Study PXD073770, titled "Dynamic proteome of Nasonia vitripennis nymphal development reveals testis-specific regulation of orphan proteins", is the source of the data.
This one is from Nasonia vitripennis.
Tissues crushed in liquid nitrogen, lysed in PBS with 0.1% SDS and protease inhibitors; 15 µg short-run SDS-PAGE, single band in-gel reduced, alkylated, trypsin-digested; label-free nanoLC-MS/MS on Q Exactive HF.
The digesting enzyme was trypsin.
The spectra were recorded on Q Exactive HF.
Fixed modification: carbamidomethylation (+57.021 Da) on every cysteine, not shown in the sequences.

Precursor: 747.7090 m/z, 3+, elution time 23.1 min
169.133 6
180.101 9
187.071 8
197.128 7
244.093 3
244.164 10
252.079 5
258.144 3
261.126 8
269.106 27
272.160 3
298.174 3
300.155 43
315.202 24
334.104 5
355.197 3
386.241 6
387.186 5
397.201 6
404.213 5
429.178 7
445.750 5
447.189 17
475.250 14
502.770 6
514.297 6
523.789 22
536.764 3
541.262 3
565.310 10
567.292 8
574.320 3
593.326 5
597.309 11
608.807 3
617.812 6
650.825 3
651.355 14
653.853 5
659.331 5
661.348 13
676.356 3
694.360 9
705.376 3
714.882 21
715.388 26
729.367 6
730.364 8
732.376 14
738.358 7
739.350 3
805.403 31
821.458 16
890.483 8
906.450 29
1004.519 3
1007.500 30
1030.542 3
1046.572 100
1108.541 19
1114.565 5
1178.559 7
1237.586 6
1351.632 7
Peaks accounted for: 404.213: y3 | 475.250: y4 | 574.320: y5 | 661.348: y6 | 805.403: y8 | 906.450: y9 | 1007.500: y10 | 1108.541: y11 | 1237.586: y12 | 1351.632: y13 | 269.106: b2 | 397.201: b3 | 593.326: b5 | 694.360: b6 | 890.483: b8 | 445.750: b8²⁺ | 1004.519: b9 | 502.770: b9²⁺ | 567.292: b10²⁺ | 617.812: b11²⁺ | 258.144: y2-H2O | 387.186: y3-NH3 | 730.364: y7-H2O | 676.356: b6-H2O | 608.807: b11-H2O²⁺ | 659.331: b12-H2O²⁺ | 738.358: b14-H2O²⁺ | 298.174: PVT internal | 541.262: PVNET internal
Putative peptide: MHKPVTPVNETTTGSSVAQEK [0.99]
PTMs: none
Theoretical neutral mass: 2240.1107 Da
Precursor mass error: -2.5 ppm
Source protein: Cyclin-G-associated kinase (100123915, A0A7M7LMT1)
Protein positions: 1041-1061
Protein's organism: Nasonia vitripennis
Order not shown by the fragments: M1-H2, P4-V5, P7-V8, G14-S15, Q19-K21
Looks chimeric with: GEIM(ox)PQGLHQAPAK, 2+, precursor 746.88. Ions: 187.071: b2 | 300.155: b3 | 315.202: y3 | 386.241: y4 | 447.189: b4 | 514.297: y5 | 651.355: y6 | 821.458: y8 | 1046.572: y10 | 1178.559: b11